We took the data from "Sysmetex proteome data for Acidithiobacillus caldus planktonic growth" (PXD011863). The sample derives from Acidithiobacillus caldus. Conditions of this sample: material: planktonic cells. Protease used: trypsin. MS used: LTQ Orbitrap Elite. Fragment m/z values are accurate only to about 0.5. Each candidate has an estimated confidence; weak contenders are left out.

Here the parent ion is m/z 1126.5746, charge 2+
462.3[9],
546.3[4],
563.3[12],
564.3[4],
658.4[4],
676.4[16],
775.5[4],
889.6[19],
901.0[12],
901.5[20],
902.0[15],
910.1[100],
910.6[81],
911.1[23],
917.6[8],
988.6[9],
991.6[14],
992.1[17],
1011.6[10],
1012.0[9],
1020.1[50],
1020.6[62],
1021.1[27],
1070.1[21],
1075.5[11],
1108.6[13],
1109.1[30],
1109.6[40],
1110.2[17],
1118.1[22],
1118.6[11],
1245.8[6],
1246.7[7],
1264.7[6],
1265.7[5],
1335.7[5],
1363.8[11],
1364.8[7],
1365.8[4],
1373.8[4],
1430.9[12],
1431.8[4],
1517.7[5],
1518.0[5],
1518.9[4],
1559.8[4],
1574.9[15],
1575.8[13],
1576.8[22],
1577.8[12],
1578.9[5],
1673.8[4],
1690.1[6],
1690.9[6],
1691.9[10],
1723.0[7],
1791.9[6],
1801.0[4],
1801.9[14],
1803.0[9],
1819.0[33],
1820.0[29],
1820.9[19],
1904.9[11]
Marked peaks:
462.3: y5
563.3: y6 +T
676.4: y7 +L
775.5: y8 +V
889.6: y10 +GG
988.6: y11 +V
1245.8: y13 +TR
1373.8: y14 +Q
1430.9: y15 +G
1517.7: y16 +S
1574.9: y17 +G
1819.0: y19 +PF
910.1: y19++
991.6: y20++ +Y
1020.1: y21++ +G
1108.6: b11
1264.7: b12 +R
1363.8: b13 +V
1576.8: b16 +GGV
1690.1: b17 +L
1904.9: b19 +TN
546.3: y6-NH3
658.4: y7-H2O
1801.0: y19-H2O
1801.9: y19-NH3
901.0: y19-H2O++
1246.7: b12-H2O
1559.8: b16-NH3
1335.7: a13
564.3: y6 isotope
1265.7: b12 isotope
1364.8: b13 isotope
1431.8: y15 isotope
1575.8: y17 isotope
1577.8: b16 isotope
1690.9: b17 isotope
1803.0: y19-NH3 isotope
1820.0: y19 isotope
Best candidate: NVGYPFGSGQTRVGGVLTNGSGK
Chance of being right: 99%
Mods: none
Intensity explained: 52%
Cleavages seen: 16 of 22
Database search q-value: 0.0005
Observed mass: 2251.135 Da